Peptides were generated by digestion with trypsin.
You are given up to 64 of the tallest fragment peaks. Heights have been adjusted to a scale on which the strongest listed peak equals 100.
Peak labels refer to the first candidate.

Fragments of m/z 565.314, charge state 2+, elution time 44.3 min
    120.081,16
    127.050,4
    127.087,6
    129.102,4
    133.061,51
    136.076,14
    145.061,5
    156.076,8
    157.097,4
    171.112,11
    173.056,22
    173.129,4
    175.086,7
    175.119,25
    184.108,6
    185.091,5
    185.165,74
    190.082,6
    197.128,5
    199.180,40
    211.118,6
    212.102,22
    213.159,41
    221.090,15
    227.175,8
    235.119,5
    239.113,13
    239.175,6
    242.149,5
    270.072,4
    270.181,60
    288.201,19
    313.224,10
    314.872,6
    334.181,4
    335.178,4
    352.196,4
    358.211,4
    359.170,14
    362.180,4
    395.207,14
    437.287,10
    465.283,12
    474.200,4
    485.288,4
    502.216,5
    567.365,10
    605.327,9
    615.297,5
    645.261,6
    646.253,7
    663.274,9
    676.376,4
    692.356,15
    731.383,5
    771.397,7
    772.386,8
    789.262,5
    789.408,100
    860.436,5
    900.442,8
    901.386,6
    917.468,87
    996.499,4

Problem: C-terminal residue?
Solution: Arginine, symbol R.

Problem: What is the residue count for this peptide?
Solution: Peptide length = 11 residues.

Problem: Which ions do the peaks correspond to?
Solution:
175.119,y1 +R
288.201,y2 +L
605.327,y5 +STE
692.356,y6 +S
789.408,y7 +P
395.207,y7²⁺
917.468,y9 +GA
213.159,b2 +VL
270.181,b3 +G
771.397,y7-H2O
772.386,y7-NH3
900.442,y9-NH3
185.165,a2
157.097,int PS-CO
171.112,int LG
185.091,int PS
242.149,int LGA
502.216,int PSSTE
615.297,int PSSTEL

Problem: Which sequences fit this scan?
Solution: VLGAPSSTELR
Probability: 0.99